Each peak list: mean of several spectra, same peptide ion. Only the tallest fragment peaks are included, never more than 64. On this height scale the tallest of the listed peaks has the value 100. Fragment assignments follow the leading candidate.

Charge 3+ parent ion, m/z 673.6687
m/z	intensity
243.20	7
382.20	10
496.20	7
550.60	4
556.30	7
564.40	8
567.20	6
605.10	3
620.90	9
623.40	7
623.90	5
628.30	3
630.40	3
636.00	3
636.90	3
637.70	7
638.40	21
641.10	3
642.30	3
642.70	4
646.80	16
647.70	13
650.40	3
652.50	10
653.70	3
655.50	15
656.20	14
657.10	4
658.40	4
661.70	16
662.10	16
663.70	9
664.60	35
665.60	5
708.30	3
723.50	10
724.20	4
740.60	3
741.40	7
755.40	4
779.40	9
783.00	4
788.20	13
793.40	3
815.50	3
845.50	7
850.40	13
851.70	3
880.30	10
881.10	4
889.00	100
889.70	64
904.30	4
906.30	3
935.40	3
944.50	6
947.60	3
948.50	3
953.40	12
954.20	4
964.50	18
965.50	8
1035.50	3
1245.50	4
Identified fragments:
889.00: y16²⁺
664.60: b12²⁺
655.50: b12-H2O²⁺
788.20: y14²⁺
953.40: y17²⁺
723.50: y13²⁺
779.40: y14-NH3²⁺ or y14-H2O²⁺
556.30: b5-H2O
623.40: y11²⁺
243.20: b2
845.50: y15²⁺
1245.50: y11
793.40: y7
1035.50: y9
Likeliest peptide: IESDESLPLEITSSHSFK (prob. 0.99)
Chemical formula: C88H139N21O33
Bonds covered: 9 of 17
Source protein: Uncharacterized transcriptional regulatory protein C25B8.11 (SPAC25B8.11, Q9UTA7)
Location: 405-422
Taxon: Schizosaccharomyces pombe
Residues the ladder does not order: S6-L7, P8-L9, E10-I11, S13-K18

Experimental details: The analysed material came from Schizosaccharomyces pombe. MS2 fragmentation method: CID. Low-resolution MS/MS; allow 0.5 m/z on fragment masses.